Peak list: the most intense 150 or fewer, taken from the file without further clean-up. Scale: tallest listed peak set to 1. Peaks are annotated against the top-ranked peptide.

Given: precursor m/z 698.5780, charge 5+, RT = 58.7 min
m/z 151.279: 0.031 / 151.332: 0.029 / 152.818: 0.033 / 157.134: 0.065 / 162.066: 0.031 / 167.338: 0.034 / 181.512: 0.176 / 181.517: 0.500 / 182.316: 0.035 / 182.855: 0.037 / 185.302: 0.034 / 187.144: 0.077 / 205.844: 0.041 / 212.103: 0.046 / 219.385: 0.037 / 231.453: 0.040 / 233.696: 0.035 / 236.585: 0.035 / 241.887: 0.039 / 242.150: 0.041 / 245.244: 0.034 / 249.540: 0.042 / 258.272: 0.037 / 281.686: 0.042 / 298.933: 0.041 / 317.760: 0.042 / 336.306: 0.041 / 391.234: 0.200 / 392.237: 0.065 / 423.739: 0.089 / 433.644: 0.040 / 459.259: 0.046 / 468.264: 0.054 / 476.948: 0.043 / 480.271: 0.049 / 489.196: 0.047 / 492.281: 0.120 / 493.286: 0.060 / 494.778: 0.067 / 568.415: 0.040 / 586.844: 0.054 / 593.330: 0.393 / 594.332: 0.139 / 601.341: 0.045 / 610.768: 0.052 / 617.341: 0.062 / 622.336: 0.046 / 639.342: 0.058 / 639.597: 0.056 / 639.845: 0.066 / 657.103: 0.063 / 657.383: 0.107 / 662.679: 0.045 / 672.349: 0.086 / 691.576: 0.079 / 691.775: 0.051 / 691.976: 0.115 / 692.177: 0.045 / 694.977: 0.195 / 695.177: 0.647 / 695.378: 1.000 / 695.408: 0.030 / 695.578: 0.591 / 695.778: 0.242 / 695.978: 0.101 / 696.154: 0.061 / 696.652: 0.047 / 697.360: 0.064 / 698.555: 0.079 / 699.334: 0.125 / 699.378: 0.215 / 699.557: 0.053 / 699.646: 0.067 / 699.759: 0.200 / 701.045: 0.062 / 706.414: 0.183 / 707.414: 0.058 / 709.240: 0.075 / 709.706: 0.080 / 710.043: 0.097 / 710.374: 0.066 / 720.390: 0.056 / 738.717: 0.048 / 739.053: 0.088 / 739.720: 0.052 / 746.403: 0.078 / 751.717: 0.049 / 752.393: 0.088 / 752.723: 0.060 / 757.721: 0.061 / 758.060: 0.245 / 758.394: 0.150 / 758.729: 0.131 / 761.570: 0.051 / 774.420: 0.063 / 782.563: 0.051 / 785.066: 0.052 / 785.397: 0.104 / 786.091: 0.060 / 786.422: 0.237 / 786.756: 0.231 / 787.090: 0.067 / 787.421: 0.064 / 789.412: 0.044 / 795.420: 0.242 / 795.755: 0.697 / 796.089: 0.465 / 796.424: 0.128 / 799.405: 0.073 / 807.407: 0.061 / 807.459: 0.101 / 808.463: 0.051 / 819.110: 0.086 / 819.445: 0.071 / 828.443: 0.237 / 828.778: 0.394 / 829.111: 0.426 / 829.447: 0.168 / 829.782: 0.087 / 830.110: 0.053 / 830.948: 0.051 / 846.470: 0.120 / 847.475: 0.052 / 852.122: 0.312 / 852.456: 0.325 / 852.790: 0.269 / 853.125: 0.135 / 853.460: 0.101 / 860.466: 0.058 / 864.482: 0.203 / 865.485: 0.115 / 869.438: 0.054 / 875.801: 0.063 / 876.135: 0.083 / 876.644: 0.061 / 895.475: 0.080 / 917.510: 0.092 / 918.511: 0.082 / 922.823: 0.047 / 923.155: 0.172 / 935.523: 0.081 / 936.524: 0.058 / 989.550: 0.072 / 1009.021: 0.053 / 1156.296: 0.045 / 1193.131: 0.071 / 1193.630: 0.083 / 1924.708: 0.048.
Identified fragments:
m/z 695.38: precursor-NH3⁵⁺ M+1
m/z 695.18: precursor-NH3⁵⁺
m/z 695.58: precursor-NH3⁵⁺ M+2
m/z 829.11: b23³⁺ M+2
m/z 828.78: b23³⁺ M+1
m/z 593.33: y5
m/z 852.46: b24³⁺ M+1
m/z 852.12: b24³⁺
m/z 852.79: b24³⁺ M+2
m/z 795.42: b22³⁺
m/z 695.78: precursor-NH3⁵⁺ M+3
m/z 828.44: b23³⁺
m/z 864.48: y8
m/z 391.23: y3
m/z 694.98: precursor-H2O⁵⁺
m/z 706.41: y6
m/z 829.45: b23³⁺ M+3
m/z 594.33: y5 M+1
m/z 853.13: b24³⁺ M+3
m/z 846.47: y8-H2O
m/z 492.28: y4
m/z 865.49: y8 M+1
m/z 657.38: b12²⁺
m/z 807.46: y7
m/z 710.04: b19³⁺ M+1
m/z 917.51: y9-H2O
m/z 423.74: y8-H2O²⁺
m/z 739.05: b20³⁺ M+1
m/z 1193.63: y23-NH3²⁺ M+1
m/z 876.14: b25³⁺ M+1
m/z 918.51: y9-H2O M+1
m/z 935.52: y9
m/z 709.71: b19³⁺
m/z 1193.13: y23-NH3²⁺
m/z 494.78: y10-H2O²⁺
m/z 710.37: b19³⁺ M+2
m/z 392.24: y3 M+1
m/z 875.80: b25³⁺
m/z 617.34: b5
m/z 757.72: b21³⁺
m/z 493.29: y4 M+1
m/z 860.47: b7
m/z 707.41: y6 M+1
m/z 936.52: y9 M+1
m/z 468.26: y9²⁺
m/z 847.48: y8-H2O M+1
m/z 808.46: y7 M+1
m/z 480.27: b8²⁺
m/z 738.72: b20³⁺
m/z 459.26: y9-H2O²⁺
m/z 601.34: y12-NH3²⁺
m/z 242.15: internal GAL
Candidate: FREIADKVGALLM[Oxidation]VDMAHISGLVAAGTLTTPFK [leaning, 75%]; alternatively FREIADKVGALLMVDM[Oxidation]AHISGLVAAGTLTTPFK [doubtful, 20%]
From protein: Serine hydroxymethyltransferase (CHLRE_06g293950v5, A0A2K3DQH9); Protein positions: 216-248; Protein's organism: Chlamydomonas reinhardtii

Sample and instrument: The sample is from Chlamydomonas reinhardtii. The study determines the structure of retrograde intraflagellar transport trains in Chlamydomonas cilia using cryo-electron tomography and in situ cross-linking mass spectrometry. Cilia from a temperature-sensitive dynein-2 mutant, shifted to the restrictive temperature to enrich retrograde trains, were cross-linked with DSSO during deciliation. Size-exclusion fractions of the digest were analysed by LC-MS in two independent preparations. Recorded for this sample: strain: CC-4422 (dhc1b-3, mt+); genotype: dhc1b-3 temperature-sensitive dynein-2 heavy chain mutant; material: cilia; treatment: 34 °C for 10 hours, in situ DSSO cross-linking; medium: Tris-acetate-phosphate (TAP); extract: DSSO cross-linked peptides, size exclusion chromatography fraction; fraction: SEC B2. Protease used: trypsin. Instrument | Orbitrap Eclipse.